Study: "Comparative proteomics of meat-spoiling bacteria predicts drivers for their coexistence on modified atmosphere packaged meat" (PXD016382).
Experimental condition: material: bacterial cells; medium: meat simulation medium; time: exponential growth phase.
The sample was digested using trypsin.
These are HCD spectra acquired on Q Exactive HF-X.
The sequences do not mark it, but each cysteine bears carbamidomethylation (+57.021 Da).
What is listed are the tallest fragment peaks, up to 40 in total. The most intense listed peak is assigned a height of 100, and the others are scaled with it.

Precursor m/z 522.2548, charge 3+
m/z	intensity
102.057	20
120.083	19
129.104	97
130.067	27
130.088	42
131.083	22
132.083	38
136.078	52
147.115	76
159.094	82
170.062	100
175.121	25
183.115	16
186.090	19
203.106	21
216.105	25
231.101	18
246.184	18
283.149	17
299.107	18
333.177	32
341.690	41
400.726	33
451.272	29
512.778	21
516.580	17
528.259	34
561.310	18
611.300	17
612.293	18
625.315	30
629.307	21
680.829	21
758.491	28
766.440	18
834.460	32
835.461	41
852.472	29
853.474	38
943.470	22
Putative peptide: WETESDQKEWVK
P(correct): 90%
Modified residues: none
Matched intensity: 26%
Bonds covered: 4 of 11
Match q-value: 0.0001
Taxon: Carnobacterium divergens
Peak labels: y1 = 147.115, y2 = 246.184, y4 = 561.310, y10 2+ = 625.315, y1-NH3 = 130.088, y6-NH3 2+ = 400.726, y11-H2O 2+ = 680.829, precursor-NH3 3+ = 516.580, imm. W = 159.094